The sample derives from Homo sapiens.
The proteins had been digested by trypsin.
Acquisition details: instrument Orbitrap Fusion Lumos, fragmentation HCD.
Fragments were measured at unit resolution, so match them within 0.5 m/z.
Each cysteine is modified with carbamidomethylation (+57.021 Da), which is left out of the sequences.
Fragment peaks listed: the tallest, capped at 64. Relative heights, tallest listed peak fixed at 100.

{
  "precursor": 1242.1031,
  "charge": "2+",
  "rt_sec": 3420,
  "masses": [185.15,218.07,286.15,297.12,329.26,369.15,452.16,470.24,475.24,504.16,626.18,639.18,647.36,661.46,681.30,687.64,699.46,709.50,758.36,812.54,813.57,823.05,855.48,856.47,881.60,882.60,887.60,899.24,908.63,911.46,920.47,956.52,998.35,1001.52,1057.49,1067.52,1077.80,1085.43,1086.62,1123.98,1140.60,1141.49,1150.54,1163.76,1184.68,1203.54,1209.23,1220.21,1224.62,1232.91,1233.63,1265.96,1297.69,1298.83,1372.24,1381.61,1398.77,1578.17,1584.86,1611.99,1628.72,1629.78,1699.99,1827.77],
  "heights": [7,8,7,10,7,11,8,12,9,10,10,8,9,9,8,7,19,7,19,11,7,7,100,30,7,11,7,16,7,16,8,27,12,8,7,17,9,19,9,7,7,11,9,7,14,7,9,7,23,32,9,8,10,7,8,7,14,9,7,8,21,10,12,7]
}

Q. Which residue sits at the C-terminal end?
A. It is lysine (K).

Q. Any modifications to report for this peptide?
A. Modified: yes (formylation on the N-terminus).

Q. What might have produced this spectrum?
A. [Formyl]-EAGTTPAKDWTLVETPPGEEQAK, probability 85%

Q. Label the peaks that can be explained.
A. 855.48 -> y8, 1232.91 -> parent-H2O^2+, 856.47 -> y8 iso1, 956.52 -> y9, 1628.72 -> b15, 1085.43 -> b10 or y10, 758.36 -> y7, 1067.52 -> b10-H2O or y10-H2O, 899.24 -> b9, 1398.77 -> y13 or b13, 1184.68 -> y11, 470.24 -> b5-H2O, 1699.99 -> y15, 882.60 -> b9-NH3, 369.15 -> b4-H2O, 1297.69 -> y12, 1629.78 -> b15 iso1, 661.46 -> y6, 475.24 -> y4, 218.07 -> y2, 1611.99 -> b15-NH3, 1057.49 -> a10, 286.15 -> b3, 1163.76 -> y22^2+, 1827.77 -> y16, 329.26 -> y3-NH3, 1298.83 -> y12 iso1, 1584.86 -> y14, 881.60 -> b9-H2O

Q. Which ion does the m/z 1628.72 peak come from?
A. The annotation at m/z 1628.72 is b15, which stands for the first 15 residues (EAGTTPAKDWTLVET), charge 1+.

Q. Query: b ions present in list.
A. b3, b9 and b15.

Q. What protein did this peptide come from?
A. Myosin-binding protein C, slow-type (MYBPC1, Q00872), residues 27 to 49.

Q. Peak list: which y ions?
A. y2, y4, y6, y7, y8, y9, y11, y12, y14, y15, y16 and y22.